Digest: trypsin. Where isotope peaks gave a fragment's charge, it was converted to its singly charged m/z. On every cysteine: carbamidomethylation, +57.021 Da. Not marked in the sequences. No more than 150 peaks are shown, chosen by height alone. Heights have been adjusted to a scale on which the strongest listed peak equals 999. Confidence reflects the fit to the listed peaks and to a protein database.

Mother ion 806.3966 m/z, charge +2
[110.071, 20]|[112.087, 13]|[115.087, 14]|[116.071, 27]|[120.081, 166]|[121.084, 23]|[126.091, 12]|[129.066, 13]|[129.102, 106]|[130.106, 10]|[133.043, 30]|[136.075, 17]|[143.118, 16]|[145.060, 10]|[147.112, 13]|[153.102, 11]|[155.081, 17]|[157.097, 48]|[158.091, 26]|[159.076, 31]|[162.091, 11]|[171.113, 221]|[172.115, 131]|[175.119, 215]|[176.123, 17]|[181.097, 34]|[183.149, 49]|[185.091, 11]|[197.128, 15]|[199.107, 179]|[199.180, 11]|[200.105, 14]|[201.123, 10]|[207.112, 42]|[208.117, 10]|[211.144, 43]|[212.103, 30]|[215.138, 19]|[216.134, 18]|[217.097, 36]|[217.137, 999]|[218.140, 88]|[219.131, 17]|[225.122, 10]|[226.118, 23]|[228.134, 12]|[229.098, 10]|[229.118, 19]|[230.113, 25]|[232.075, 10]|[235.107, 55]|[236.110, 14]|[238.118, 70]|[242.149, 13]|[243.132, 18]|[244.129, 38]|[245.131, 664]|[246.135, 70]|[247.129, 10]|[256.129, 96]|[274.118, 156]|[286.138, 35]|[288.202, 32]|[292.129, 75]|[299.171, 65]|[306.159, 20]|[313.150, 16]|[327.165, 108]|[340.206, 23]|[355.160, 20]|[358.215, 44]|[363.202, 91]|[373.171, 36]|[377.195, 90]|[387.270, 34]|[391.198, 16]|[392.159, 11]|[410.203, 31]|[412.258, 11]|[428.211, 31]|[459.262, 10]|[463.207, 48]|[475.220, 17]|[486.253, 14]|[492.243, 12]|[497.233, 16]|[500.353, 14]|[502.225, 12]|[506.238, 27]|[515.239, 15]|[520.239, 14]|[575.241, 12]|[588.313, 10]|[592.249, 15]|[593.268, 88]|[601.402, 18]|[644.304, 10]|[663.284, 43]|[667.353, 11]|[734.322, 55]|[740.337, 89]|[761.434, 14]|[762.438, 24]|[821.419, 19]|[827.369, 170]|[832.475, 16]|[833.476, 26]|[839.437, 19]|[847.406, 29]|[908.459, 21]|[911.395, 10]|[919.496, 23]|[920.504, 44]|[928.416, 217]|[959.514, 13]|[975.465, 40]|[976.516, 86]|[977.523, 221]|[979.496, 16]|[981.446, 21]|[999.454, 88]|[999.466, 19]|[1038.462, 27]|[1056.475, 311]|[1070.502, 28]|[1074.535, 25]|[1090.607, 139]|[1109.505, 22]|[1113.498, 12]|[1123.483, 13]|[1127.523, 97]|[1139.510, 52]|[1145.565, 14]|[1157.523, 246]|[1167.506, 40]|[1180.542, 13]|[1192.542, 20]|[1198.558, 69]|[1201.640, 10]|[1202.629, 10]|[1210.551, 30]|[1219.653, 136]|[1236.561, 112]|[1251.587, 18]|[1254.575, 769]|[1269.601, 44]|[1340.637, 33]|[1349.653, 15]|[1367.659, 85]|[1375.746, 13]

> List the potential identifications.
MILPTGATSFSEAMR
ID confidence: 99%

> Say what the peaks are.
y1 175.12
y2 306.16
y3 377.20
y4 506.24
y5 593.27
y6 740.34
y7 827.37
y8 928.42
y9 999.45
y10 1056.48
y11 1157.52
y12 1254.58
y13 1367.66
b2 245.13
b3 358.22
y1-17 158.09
y8-17 911.40
y9-18 981.45
y10-18 1038.46
y11-18 1139.51
y12-18 1236.56
y13-18 1349.65
b3-18 340.21
a2 217.14
internal GA 129.07
internal TG 159.08
internal PT-28 171.11
internal PT-18 181.10
internal LP-28 183.15
internal PT 199.11
internal SF-28 207.11
internal LP 211.14
internal TGA-18 212.10
internal SF-18 217.10
internal TGA 230.11
internal SF 235.11
internal PTG-18 238.12
internal PTG 256.13
internal PTGA 327.17
internal PTGAT 428.21
R-17 immonium 112.09
F immonium 120.08
F immonium M+1 121.08
y1 M+1 176.12
internal SF-28 M+1 208.12
a2 M+1 218.14
internal SF M+1 236.11
b2 M+1 246.14

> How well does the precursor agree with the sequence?
With a calculated m/z of 806.3971, the error comes to -0.6 ppm.

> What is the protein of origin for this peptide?
Enolase (LOC118269470, A0A9R0D522, Spodoptera frugiperda), residues 182 to 196 (shared; other genes: 2).

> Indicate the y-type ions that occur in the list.
y1, y2, y3, y4, y5, y6, y7, y8, y9, y10, y11, y12 and y13.